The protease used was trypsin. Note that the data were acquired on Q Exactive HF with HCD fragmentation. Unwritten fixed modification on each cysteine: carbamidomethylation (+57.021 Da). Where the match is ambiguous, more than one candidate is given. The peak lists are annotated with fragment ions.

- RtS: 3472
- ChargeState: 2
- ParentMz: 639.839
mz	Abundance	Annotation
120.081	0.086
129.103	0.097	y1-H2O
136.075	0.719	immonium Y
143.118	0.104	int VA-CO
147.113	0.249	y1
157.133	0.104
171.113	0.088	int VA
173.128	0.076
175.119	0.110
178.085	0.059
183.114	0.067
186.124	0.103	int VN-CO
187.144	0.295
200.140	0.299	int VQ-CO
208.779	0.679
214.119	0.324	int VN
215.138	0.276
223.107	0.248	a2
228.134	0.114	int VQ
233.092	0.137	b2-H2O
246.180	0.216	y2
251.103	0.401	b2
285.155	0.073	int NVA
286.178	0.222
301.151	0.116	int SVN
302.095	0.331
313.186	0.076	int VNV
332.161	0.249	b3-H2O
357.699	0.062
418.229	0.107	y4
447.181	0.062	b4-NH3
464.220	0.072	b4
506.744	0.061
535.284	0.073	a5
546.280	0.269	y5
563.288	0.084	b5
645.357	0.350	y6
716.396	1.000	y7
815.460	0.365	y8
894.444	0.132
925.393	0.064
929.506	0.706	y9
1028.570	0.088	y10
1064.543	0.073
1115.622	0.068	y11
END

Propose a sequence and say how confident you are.
YSVNVAVQGDVK (firm, 99%)

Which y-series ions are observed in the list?
y1, y2, y4, y5, y6, y7, y8, y9, y10 and y11.

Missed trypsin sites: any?
None were missed.

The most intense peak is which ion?
m/z 716.396: y7, the last 7 residues (AVQGDVK), charge 1+.

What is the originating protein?
Pyruvate oxidase (BSQ49_00895, A0A3Q8CAW1, Liquorilactobacillus hordei), residues 306 to 317.